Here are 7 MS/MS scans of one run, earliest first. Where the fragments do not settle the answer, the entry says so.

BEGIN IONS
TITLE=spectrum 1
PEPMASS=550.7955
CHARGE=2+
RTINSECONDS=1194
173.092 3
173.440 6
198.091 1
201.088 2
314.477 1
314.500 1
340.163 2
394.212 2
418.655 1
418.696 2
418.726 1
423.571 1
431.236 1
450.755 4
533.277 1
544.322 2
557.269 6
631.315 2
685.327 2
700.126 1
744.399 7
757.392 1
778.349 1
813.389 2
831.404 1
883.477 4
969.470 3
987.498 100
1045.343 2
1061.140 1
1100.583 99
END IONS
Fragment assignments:
m/z 544.322: y4
m/z 744.399: y6 +AE
m/z 450.755: y7²⁺ +R
m/z 201.088: b2 +AE
m/z 557.269: b5 +RAE
m/z 685.327: b6 +Q
m/z 813.389: b7 +Q
m/z 883.477: y7-NH3
m/z 340.163: b3-NH3
m/z 173.092: a2
m/z 1100.583: precursor
Best hit: AERAEQQRI
Assignment confidence: 90%
Molecular formula: C44H77N17O16 | Precursor mass error: +2.7 ppm | Order not shown by the fragments: A1-E2, A4-E5, R8-I9

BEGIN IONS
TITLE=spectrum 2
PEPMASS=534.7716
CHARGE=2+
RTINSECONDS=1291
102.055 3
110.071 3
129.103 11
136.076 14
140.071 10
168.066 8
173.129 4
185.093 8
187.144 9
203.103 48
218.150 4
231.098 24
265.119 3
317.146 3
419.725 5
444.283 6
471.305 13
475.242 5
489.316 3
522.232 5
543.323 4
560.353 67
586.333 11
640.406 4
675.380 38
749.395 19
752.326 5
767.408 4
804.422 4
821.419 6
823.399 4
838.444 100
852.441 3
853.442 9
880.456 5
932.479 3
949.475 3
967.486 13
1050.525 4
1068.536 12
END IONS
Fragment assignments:
m/z 218.150: y2 +KA
m/z 560.353: y5 +SRV
m/z 675.380: y6 +D
m/z 838.444: y7 +Y
m/z 419.725: y7²⁺
m/z 967.486: y8 +E
m/z 231.098: b2 +TE
m/z 752.326: b6
m/z 543.323: y5-NH3
m/z 821.419: y7-NH3
m/z 949.475: y8-H2O
m/z 475.242: y8-H2O²⁺
m/z 203.103: a2
m/z 1068.536: precursor
m/z 471.305: internal SRVK
m/z 522.232: internal YDSR
m/z 102.055: E immonium
m/z 136.076: Y immonium
Best hit: TEYDSRVKA
Assignment confidence: 99%
Molecular formula: C45H73N13O17 | Precursor mass error: +3.7 ppm | Organism: Homo sapiens | Order not shown by the fragments: S5-R6, K8-A9

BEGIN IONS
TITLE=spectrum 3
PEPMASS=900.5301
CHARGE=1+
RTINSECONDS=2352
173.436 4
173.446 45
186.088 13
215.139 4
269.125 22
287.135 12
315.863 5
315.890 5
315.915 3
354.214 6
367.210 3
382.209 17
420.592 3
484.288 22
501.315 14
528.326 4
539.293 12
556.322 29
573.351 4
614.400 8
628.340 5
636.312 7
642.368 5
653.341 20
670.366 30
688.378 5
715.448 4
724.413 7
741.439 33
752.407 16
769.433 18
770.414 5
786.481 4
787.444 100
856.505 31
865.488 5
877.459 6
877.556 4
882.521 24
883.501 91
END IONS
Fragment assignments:
m/z 501.315: y4
m/z 614.400: y5 +I
m/z 715.448: y6 +T
m/z 786.481: y7 +A
m/z 186.088: b2 +NA
m/z 287.135: b3 +T
m/z 556.322: b5 +IR
m/z 670.366: b6 +N
m/z 769.433: b7 +V
m/z 484.288: y4-NH3
m/z 382.209: b4-H2O
m/z 539.293: b5-NH3
m/z 653.341: b6-NH3
m/z 752.407: b7-NH3
m/z 528.326: a5
m/z 642.368: a6
m/z 741.439: a7
m/z 882.521: precursor-H2O
m/z 883.501: precursor-NH3
m/z 215.139: internal TI
Best hit: NATIRNVL
Assignment confidence: 99%
Molecular formula: C38H69N13O12 | Precursor mass error: +4.4 ppm | Order not shown by the fragments: none

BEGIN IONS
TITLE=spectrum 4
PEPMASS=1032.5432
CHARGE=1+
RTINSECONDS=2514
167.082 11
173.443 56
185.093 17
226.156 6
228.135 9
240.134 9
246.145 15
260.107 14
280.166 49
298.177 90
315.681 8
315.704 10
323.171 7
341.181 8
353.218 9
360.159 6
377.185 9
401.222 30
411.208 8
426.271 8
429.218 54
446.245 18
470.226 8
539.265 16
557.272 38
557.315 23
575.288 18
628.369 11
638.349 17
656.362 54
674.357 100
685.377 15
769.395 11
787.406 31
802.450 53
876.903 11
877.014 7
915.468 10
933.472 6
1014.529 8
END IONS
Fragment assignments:
m/z 246.145: y2 +QV
m/z 377.185: y3 +M
m/z 674.357: y6 +PSL
m/z 802.450: y7 +K
m/z 656.362: b6
m/z 787.406: b7 +M
m/z 915.468: b8 +Q
m/z 228.135: y2-H2O
m/z 638.349: b6-H2O
m/z 769.395: b7-H2O
m/z 628.369: a6
m/z 1014.529: precursor-H2O
m/z 280.166: internal PSL-H2O
m/z 298.177: internal PSL
m/z 426.271: internal KPSL
m/z 429.218: internal PSLM
m/z 557.272: internal PSLMQ
Best hit: TEKPSLMQV
Assignment confidence: 99%
Molecular formula: C44H77N11O15S | Precursor mass error: +3.7 ppm | Organism: Homo sapiens | Order not shown by the fragments: T1-E2, P4-L6

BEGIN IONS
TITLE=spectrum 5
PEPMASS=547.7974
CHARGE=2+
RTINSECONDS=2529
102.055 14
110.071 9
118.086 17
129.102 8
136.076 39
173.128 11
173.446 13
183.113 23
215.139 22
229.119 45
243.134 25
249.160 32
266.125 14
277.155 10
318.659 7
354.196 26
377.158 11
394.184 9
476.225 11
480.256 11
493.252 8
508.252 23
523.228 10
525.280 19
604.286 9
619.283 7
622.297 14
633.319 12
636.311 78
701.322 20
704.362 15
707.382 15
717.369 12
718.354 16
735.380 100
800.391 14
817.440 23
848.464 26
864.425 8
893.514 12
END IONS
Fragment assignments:
m/z 118.086: y1 +V
m/z 243.134: b2 +LE
m/z 508.252: b4 +QH
m/z 636.311: b5 +Q
m/z 318.659: b5²⁺
m/z 735.380: b6 +V
m/z 848.464: b7 +L
m/z 229.119: y2-H2O
m/z 619.283: b5-NH3
m/z 717.369: b6-H2O
m/z 718.354: b6-NH3
m/z 480.256: b8-H2O²⁺
m/z 215.139: a2
m/z 707.382: a6
m/z 266.125: internal QH
m/z 394.184: internal QHQ
m/z 493.252: internal QHQV
m/z 523.228: internal EQHQ
m/z 102.055: E immonium
m/z 110.071: H immonium
Best hit: LEQHQVLEV
Assignment confidence: 98%
Molecular formula: C48H79N13O16 | Precursor mass error: +3.2 ppm | Organism: Homo sapiens | Order not shown by the fragments: L1-E2, Q3-H4

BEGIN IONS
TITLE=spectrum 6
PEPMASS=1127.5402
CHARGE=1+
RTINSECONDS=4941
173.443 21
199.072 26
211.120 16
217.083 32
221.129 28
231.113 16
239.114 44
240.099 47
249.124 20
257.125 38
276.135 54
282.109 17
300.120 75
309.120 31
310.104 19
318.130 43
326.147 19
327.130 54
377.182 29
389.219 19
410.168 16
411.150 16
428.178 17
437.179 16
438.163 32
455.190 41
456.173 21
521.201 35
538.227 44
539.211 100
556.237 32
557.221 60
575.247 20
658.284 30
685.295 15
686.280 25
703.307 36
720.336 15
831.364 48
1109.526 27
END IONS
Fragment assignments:
m/z 257.125: b2 +QQ
m/z 389.219: y3-H2O
m/z 455.190: b4-H2O
m/z 456.173: b4-NH3
m/z 556.237: b5-H2O
m/z 557.221: b5-NH3
m/z 703.307: b6-H2O
m/z 831.364: b7-H2O
m/z 1109.526: precursor-H2O
m/z 300.120: internal SET-H2O
m/z 318.130: internal SET
m/z 377.182: internal TFQ
Best hit: QQSETFQFL
Assignment confidence: 60%
Runners-up: something else 40%

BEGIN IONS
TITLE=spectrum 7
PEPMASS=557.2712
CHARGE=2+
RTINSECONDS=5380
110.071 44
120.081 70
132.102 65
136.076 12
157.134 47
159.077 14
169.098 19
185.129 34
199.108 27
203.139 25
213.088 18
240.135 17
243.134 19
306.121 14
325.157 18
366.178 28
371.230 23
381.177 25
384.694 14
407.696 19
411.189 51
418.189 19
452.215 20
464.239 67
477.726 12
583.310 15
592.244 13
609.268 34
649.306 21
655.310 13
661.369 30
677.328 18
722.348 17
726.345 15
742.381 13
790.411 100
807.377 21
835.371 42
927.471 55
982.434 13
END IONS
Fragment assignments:
m/z 132.102: y1 +I
m/z 661.369: y5
m/z 790.411: y6 +E
m/z 927.471: y7 +H
m/z 464.239: y7²⁺
m/z 835.371: b7
m/z 418.189: b7²⁺
m/z 982.434: b8 +F
m/z 306.121: b3-H2O
m/z 592.244: b5-NH3
m/z 159.077: a2
m/z 807.377: a7
m/z 110.071: H immonium
m/z 120.081: F immonium
Best hit: GEHERPEFI
Assignment confidence: 99%
Molecular formula: C49H72N14O16 | Precursor mass error: +2.5 ppm | Organism: Homo sapiens | Order not shown by the fragments: G1-E2, R5-E7

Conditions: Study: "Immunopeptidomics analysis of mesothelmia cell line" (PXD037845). Sample origin: Homo sapiens. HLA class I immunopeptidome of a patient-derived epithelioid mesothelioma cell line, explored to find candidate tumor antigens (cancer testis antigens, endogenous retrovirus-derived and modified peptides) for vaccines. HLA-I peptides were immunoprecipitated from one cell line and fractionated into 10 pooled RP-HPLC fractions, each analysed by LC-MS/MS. Enzyme field: none; sample not digested. The spectra were recorded on Orbitrap Fusion.